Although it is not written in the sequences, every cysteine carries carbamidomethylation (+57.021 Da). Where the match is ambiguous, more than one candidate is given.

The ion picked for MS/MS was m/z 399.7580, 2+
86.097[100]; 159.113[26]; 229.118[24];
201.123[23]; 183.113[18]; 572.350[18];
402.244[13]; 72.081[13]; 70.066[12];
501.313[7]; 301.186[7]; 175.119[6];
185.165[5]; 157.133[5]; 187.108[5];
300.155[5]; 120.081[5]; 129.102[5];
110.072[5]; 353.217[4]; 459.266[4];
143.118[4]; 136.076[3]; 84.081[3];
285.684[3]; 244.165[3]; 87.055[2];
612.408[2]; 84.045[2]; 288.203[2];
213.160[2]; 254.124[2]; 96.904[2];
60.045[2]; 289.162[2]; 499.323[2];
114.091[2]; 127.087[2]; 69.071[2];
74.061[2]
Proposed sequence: SVIVVGPK
Probability: 95%
Calculated mass: 797.5011 Da
Share of listed intensity explained: 54%
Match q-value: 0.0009
Measured neutral mass: 797.501 Da
Residues whose order the peaks leave open: S1-V2, P7-K8
Fragment assignments: 244.165 [y2]; 301.186 [y3]; 499.323 [y5]; 612.408 [y6]; 187.108 [b2]; 129.102 [y1-H2O]; 60.045 [a1]; 159.113 [a2]; 185.165 [int. VI-CO]; 213.160 [int. VI]; 353.217 [int. VVGP]; 70.066 [immonium P]; 72.081 [immonium V]; 84.081 [immonium K-NH3]; 86.097 [immonium L/I]

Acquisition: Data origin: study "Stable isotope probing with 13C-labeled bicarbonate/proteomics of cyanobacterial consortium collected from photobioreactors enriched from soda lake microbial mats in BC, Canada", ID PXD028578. The sample comes from Phormidium sp. OSCR. Conditions of this sample: material: cell pellet; treatment: 13C-bicarbonate (2% 13C); setting: stirred photobioreactor, 16:8 h light:dark. Digestion: trypsin. Fragmentation was carried out by HCD, with Q Exactive as the instrument.